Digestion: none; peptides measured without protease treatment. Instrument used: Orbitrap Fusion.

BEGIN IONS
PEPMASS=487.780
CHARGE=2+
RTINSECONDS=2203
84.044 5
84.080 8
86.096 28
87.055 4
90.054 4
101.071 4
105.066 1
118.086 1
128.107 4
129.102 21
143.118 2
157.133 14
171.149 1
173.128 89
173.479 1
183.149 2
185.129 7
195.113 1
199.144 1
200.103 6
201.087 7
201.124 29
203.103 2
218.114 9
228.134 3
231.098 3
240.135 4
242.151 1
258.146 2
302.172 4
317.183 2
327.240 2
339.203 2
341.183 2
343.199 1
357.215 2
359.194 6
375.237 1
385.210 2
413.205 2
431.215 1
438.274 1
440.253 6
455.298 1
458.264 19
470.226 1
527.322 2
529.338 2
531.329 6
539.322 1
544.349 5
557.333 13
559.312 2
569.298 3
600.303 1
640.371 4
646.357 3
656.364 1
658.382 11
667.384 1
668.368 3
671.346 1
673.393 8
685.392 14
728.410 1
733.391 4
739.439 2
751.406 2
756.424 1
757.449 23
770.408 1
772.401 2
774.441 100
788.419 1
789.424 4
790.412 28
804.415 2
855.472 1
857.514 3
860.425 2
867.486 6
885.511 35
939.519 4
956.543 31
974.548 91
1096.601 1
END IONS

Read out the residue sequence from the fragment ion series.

The precursor at m/z 487.780, charge 2+, has a neutral mass of 973.545 Da.

Take water plus a proton (19.018) as the start and read the y series from the C-terminus:
y1 90.054: +71.036 = A
y2 218.114: +128.060 = Q
y3 317.183: +99.069 = V
y5 544.349: +227.166 = a gap consistent with K + V
y6 673.393: +129.044 = E
y7 774.441: +101.048 = T
The last y ion falls 200.11 short of MH+, which corresponds to a gap consistent with L/I + S, or T + V

Stepping through the b ions from the N-terminus, beginning from a proton (1.007):
b2 201.124: +200.117 = a gap consistent with L/I + S, or T + V
b3 302.172: +101.048 = T
b4 431.215: +129.043 = E
b5 559.312: +128.097 = K
b6 658.382: +99.070 = V
b7 757.449: +99.067 = V
b8 885.511: +128.062 = Q
MH+ less water exceeds the last b ion by 71.03, corresponding to A

Combined: <gap 200.117>TEKVVQA. These steps give only the mass of each gap.

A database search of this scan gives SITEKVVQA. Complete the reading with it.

SI weighs 200.116, for the gap of 200.117.
Peptide mass: 973.544 Da (calculated).

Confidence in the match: 99%
Assignments: y1 (90.054), y2 (218.114), y3 (317.183), y5 (544.349), y6 (673.393), y7 (774.441), b2 (201.124), b3 (302.172), b4 (431.215), b5 (559.312), b6 (658.382), b7 (757.449), b8 (885.511), y2-H2O (200.103), y2-NH3 (201.087), y5-NH3 (527.322), y6-NH3 (656.364), y7-H2O (756.424), b4-H2O (413.205), b6-H2O (640.371), b7-H2O (739.439), b8-H2O (867.486), a2 (173.128), a8 (857.514), int(VV-CO) (171.149), int(VV) (199.144), int(TE-CO) (203.103), int(VQ) (228.134), int(TE) (231.098), int(EK-H2O) (240.135), int(EK) (258.146), int(KVV) (327.240), int(EKV-H2O) (339.203), int(TEK-H2O) (341.183), int(EKV) (357.215), int(TEK) (359.194), int(KVVQ) (455.298), int(TEKV) (458.264), Imm-E-H2O (84.044), Imm-K-NH3 (84.080), Imm-L/I (86.096), Imm-Q (101.071)